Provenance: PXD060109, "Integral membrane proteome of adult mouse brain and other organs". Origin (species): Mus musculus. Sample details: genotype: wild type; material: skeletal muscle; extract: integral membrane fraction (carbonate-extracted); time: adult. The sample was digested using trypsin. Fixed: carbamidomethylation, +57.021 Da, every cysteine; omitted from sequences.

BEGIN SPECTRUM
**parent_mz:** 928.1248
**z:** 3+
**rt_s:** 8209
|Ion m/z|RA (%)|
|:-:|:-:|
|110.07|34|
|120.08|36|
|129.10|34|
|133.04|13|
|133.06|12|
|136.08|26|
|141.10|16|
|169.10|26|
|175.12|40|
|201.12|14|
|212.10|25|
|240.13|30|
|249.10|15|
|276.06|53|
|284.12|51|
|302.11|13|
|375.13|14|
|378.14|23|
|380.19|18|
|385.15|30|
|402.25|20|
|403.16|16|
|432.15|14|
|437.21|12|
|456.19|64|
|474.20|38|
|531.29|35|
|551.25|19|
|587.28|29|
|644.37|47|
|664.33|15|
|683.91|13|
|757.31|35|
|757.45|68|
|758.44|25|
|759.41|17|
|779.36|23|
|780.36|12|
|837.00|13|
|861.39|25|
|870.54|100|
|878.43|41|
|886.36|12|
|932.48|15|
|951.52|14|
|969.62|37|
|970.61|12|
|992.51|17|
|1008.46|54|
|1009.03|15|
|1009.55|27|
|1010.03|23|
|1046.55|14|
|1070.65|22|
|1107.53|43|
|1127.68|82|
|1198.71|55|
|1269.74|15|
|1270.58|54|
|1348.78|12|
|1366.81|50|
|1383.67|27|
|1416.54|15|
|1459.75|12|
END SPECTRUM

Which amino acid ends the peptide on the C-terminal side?
Arginine [R].

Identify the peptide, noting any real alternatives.
#1 DCVGPEVENACANPAAGTVILLENLR 99%

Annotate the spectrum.
| m/z | ion |
|---|---|
| 175.12 | y1 +R |
| 402.25 | y3 +NL |
| 531.29 | y4 +E |
| 644.37 | y5 +L |
| 757.45 | y6 +L |
| 870.54 | y7 +I |
| 969.62 | y8 +V |
| 1070.65 | y9 +T |
| 1127.68 | y10 +G |
| 1198.71 | y11 +A |
| 1269.74 | y12 +A |
| 1366.81 | y13 +P |
| 683.91 | y13++ |
| 276.06 | b2 +DC |
| 375.13 | b3 +V |
| 432.15 | b4 +G |
| 757.31 | b7 +PEV |
| 886.36 | b8 +E |
| 1416.54 | b13 |
| 1348.78 | y13-H2O |
| 141.10 | int. PA-CO |
| 169.10 | int. PA |
| 201.12 | int. TV |
| 212.10 | int. NP |
| 240.13 | int. PAA |
| 284.12 | int. GPE |
| 133.04 | Imm-C(cam) |

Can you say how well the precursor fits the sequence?
The m/z calculates to 928.1215, so the error is +3.6 ppm.

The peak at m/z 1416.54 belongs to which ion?
Assignment for m/z 1416.54: b13, i.e. the first 13 residues (DCVGPEVENACAN), charge 1+.